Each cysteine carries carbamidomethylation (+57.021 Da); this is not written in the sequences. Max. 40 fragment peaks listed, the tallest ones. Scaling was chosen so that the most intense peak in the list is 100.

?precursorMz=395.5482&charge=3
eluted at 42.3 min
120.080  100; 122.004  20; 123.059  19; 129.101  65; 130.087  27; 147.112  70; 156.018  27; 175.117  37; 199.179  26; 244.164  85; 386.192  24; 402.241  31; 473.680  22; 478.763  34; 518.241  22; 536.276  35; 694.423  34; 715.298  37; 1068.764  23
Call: IDDFSHLLPK (very strong)
PTMs: none
Elemental formula: C55H85N13O16
Explained intensity: 66%
Backbone bonds with an ion: 6 of 9
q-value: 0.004
Source protein: CARMIL pleckstrin homology domain-containing protein (crml-1, Q21301)
Residues: 200-209
Organism: Caenorhabditis elegans
Annotation: [(120.080, "imm. F"), (244.164, "y2"), (147.112, "y1"), (129.101, "y1-18"), (715.298, "b6"), (536.276, "y9(2+)"), (478.763, "y8(2+)"), (694.423, "y6"), (130.087, "y1-17")]

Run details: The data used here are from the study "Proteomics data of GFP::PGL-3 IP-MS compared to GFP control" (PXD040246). Sample organism: Caenorhabditis elegans. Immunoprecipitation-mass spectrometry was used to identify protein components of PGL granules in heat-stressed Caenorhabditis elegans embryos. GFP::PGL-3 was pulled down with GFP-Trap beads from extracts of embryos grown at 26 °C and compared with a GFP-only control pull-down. enzyme=trypsin. Acquired on Orbitrap Exploris 480 with HCD.